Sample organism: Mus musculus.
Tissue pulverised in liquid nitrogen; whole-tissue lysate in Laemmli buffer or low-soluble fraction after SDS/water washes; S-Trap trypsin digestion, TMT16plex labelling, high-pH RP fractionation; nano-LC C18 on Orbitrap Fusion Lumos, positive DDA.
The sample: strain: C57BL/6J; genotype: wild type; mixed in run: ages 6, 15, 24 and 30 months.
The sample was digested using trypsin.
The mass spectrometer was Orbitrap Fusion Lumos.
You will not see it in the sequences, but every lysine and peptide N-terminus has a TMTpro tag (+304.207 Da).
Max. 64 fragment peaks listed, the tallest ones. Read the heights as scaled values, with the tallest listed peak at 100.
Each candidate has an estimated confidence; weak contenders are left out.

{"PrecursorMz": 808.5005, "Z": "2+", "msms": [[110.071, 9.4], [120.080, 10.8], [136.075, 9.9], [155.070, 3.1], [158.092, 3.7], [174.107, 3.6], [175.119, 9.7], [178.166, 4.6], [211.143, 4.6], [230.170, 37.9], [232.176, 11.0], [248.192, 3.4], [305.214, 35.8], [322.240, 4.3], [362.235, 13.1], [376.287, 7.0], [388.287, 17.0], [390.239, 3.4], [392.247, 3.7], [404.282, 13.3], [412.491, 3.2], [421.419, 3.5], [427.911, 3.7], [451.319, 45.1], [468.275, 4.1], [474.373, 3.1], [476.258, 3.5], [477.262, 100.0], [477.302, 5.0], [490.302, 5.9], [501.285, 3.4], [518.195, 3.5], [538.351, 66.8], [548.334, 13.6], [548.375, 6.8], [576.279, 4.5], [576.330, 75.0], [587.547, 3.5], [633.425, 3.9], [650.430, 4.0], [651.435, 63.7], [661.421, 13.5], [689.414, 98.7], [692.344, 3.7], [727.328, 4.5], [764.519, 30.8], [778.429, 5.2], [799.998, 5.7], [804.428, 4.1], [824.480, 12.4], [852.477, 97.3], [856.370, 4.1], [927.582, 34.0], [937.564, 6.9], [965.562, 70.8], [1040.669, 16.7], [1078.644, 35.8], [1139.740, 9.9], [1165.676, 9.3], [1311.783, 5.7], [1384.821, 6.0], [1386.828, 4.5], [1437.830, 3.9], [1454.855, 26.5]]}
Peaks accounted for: 451.319 = y1 +K; 538.351 = y2 +S; 651.435 = y3 +L; 764.519 = y4 +I; 927.582 = y5 +Y; 1040.669 = y6 +I; 1139.740 = y7 +V; 362.235 = b1 +G; 477.262 = b2 +D; 576.330 = b3 +V; 689.414 = b4 +I; 852.477 = b5 +Y; 965.562 = b6 +I; 1078.644 = b7 +L; 1165.676 = b8 +S; 633.425 = y3-H2O; 548.334 = a3; 661.421 = a4; 824.480 = a5; 937.564 = a6; 390.239 = internal IYI; 136.075 = imm(Y); 305.214 = intact tag
Suggested sequence: GDVIYILSK [high]
Calculated monoisotopic mass: 1614.9842 Da
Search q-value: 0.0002
Species: Mus musculus
Observed mass: 1614.986 Da